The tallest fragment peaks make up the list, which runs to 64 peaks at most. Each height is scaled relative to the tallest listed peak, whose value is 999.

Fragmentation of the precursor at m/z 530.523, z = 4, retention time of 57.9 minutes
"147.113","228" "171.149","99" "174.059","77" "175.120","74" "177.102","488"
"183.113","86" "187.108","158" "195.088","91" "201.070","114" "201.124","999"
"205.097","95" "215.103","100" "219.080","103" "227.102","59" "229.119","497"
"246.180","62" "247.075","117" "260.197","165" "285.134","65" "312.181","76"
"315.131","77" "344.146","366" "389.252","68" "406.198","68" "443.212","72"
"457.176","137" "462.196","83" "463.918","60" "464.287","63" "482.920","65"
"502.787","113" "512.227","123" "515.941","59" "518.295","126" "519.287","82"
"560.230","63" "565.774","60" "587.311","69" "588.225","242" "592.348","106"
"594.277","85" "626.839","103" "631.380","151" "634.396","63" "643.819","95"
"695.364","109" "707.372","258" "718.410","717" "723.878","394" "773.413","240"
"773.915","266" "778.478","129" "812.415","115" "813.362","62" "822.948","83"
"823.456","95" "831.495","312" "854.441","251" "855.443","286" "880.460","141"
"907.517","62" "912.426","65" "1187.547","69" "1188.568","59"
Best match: MDLDVVGHYSRPDVFQLK (confidence 99%)
PTMs: none
Chemical formula: C95H147N25O28S
Monoisotopic mass: 2118.0568 Da
Share of listed intensity explained: 30%
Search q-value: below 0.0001
Observed mass: 2118.063 Da
Order not shown by the fragments: M1-D2, Y9-D13, V14-Q16
Identified fragments: y1+ = 147.113; a2+ = 219.080; b2+ = 247.075; y2+ = 260.197; internal-DLD = 344.146; internal-DLDV = 443.212; b4-H2O+ = 457.176; y11+++ = 463.918; y12+++ = 482.920; y13+++ = 515.941; y4-NH3+ = 518.295; y15+++ = 587.311; y10++ = 626.839; y5+ = 634.396; y11++ = 695.364; y12++ = 723.878; y13++ = 773.413; y13++ isotope = 773.915; y14++ = 822.948; y14++ isotope = 823.456; y15++ = 880.460

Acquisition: Proteins were cut into peptides with trypsin. The data were collected using HCD fragmentation.